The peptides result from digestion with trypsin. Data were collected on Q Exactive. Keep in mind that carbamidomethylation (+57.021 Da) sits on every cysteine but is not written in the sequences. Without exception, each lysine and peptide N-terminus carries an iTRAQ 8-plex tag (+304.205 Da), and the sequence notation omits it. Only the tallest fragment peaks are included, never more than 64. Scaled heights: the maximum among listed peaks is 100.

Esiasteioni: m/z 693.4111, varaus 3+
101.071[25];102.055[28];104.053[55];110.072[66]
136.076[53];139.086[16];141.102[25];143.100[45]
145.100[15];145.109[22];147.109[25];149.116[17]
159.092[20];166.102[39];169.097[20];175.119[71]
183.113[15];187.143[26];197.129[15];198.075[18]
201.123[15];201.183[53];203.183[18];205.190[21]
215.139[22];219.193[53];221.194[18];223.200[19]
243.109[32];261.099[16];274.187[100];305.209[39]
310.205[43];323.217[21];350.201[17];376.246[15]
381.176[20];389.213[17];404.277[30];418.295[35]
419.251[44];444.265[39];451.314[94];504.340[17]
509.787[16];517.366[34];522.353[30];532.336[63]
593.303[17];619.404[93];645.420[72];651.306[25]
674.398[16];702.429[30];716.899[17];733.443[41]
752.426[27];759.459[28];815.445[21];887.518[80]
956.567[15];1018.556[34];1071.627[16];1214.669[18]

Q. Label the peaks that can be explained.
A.
451.314  y1 +K
522.353  y2 +A
619.404  y3 +P
310.205  y3(2+)
733.443  y4 +N
419.251  b1 +N
532.336  b2 +L
645.420  b3 +I
759.459  b4 +N
887.518  b5 +Q
1018.556  b6 +M
1214.669  b8-18
504.340  a2
101.071  imm. Q
104.053  imm. M
305.209  cleaved tag

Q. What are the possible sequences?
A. NLINQMLTINPAK (very strong, 99%)

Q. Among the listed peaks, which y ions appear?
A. y1, y2, y3 and y4.

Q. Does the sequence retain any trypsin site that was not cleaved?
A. No.

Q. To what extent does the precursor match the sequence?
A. Calculation gives m/z 693.4132, hence an error of -3.1 ppm.